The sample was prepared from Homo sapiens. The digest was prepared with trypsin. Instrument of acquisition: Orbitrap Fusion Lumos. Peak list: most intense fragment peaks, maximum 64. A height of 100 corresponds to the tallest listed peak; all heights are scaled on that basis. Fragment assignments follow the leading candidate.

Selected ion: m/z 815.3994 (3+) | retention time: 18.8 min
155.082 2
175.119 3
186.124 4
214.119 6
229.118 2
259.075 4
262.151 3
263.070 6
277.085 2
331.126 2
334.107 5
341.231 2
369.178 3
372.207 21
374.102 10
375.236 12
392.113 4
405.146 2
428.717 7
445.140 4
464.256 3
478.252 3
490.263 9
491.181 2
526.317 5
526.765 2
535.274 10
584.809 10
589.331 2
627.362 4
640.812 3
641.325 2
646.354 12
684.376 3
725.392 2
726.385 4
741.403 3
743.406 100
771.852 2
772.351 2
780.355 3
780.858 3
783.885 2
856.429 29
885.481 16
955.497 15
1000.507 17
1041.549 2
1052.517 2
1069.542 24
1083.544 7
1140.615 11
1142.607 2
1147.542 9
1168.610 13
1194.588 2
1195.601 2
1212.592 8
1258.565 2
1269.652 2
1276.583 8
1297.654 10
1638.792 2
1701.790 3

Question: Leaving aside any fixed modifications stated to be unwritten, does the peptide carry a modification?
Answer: Yep: oxidation on M14.

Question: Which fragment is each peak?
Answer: 175.119 y1 +R | 262.151 y2 +S | 375.236 y3 +L | 490.263 y4 +D | 589.331 y5 +V | 646.354 y6 +G | 743.406 y7 +P | 372.207 y7²⁺ | 885.481 y9 +AA | 1000.507 y10 +D | 1147.542 y11 +M[Oxidation] | 1276.583 y12 +E | 341.231 b3 +ALR | 627.362 b6 +GQT | 684.376 b7 +G | 741.403 b8 +G | 856.429 b9 +D | 428.717 b9²⁺ | 955.497 b10 +V | 478.252 b10²⁺ | 1069.542 b11 +N | 535.274 b11²⁺ | 1168.610 b12 +V | 584.809 b12²⁺ | 1297.654 b13 +E | 780.355 b15²⁺ +M[Oxidation]D | 1701.790 b17 +AA | 725.392 y7-H2O | 726.385 y7-NH3 | 1083.544 y11-CH4SO | 1212.592 y12-CH4SO | 1258.565 y12-H2O | 1052.517 b11-NH3 | 526.765 b11-NH3²⁺ | 640.812 b13-NH3²⁺ | 771.852 b15-NH3²⁺ | 1041.549 a11 | 1140.615 a12 | 1269.652 a13 | 155.082 internal PG | 186.124 internal VN-CO | 214.119 internal VN | 229.118 internal VE | 259.075 internal EM[Oxidation]-H2O | 263.070 internal M[Oxidation]D | 277.085 internal EM[Oxidation] | 331.126 internal TGGD | 334.107 internal M[Oxidation]DA | 369.178 internal PGVD | 374.102 internal EM[Oxidation]D-H2O | 392.113 internal EM[Oxidation]D | 405.146 internal M[Oxidation]DAA | 491.181 internal VEM[Oxidation]D | 772.351 b15-NH3²⁺ M+1 | 780.858 b15²⁺ M+1

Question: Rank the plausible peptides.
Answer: ALRGQTGGDVNVEM[Oxidation]DAAPGVDLSR
P(correct): 0.99
Other candidates: nothing close

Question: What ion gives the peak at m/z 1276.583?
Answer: The signal at m/z 1276.583 is annotated y12: the last 12 residues (EMDAAPGVDLSR), charge 1+.

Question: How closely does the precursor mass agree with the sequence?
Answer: The expected m/z is 815.3993, making the error +0.1 ppm.

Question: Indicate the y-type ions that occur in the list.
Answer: y1, y2, y3, y4, y5, y6, y7, y9, y10, y11 and y12.

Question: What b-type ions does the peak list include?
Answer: b3, b6, b7, b8, b9, b10, b11, b12, b13, b15 and b17.